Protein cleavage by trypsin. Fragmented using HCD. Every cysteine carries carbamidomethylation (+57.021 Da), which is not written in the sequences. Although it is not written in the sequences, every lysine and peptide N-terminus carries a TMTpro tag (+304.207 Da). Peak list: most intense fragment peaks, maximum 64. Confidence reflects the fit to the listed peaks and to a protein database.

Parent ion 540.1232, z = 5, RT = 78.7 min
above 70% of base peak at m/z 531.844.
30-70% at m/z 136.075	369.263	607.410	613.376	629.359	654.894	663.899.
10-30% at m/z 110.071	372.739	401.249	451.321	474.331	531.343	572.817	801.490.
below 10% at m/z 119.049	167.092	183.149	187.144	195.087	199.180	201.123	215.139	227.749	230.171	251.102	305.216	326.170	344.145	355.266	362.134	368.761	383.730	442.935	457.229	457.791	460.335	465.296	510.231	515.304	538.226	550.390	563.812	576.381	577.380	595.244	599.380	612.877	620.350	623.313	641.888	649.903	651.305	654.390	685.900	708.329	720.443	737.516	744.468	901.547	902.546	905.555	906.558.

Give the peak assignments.
  451.321 y1+ +K
  550.390 y2+ +V
  607.410 y3+ +G
  744.468 y4+ +H
  372.739 y4++
  801.490 y5+ +G
  401.249 y5++
  457.791 y6++ +I
  515.304 y7++ +D
  572.817 y8++ +D
  629.359 y9++ +L
  685.900 y10++ +I
  737.516 b1+ +K
  369.263 b1++
  474.331 b3++ +PI
  531.844 b4++ +D
  613.376 b5++ +Y
  663.899 b6++ +T
  720.443 b7++ +I
  563.812 y8-H2O++
  620.350 y9-H2O++
  654.894 b6-H2O++
  167.092 GH-CO internal
  187.144 TI-CO internal
  195.087 GH internal
  215.139 TI internal
  326.170 PID internal
  344.145 LDD internal
  457.229 ILDD internal
  110.071 Imm-H
  136.075 Imm-Y
  305.216 cleaved tag

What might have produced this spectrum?
KPIDYTILDDIGHGVK
Est. probability: 99%
Not ruled out: none close

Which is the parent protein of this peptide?
Abl interactor 2 (ABI2, Q9NYB9), residues 139 to 154.

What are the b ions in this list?
b1, b3, b4, b5, b6 and b7.